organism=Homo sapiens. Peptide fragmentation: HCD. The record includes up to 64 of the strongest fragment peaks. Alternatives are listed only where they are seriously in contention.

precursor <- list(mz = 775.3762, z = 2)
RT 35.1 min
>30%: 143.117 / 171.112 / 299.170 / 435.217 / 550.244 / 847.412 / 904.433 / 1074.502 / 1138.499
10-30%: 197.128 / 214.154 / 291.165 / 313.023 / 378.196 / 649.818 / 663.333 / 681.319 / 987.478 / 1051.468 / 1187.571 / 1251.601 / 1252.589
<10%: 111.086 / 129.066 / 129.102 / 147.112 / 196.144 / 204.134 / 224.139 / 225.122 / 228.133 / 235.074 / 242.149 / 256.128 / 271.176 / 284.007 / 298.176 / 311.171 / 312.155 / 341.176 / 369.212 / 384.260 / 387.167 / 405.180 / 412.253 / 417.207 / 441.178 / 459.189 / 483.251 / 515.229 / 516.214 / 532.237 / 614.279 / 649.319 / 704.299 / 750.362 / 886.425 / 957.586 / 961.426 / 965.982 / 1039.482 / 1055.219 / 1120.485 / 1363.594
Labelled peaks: y1-H2O (129.102) | a2 (143.117) | y1 (147.112) | b2 (171.112) | y2 (204.134) | internal QI-CO (214.154) | internal VQ (228.133) | internal SM[Oxidation] (235.074) | internal QI (242.149) | a3 (271.176) | y3 (291.165) | internal PSL (298.176) | b3 (299.170) | y4 (378.196) | a4 (384.260) | internal ISM[Oxidation]G (405.180) | b4 (412.253) | y5-H2O (417.207) | y5 (435.217) | y6-H2O (532.237) | y6 (550.244) | y7 (663.333) | y14-H2O++ (681.319) | y8 (750.362) | y9 (847.412) | y10-H2O (886.425) | y10 (904.433) | y11 (1051.468) | y12-CH4SO (1074.502) | y12-H2O (1120.485) | y12 (1138.499)
Possible peptides:
1. AVQISM[Oxidation]GPSLDGSSGK: confident
Mass error: -4.9 ppm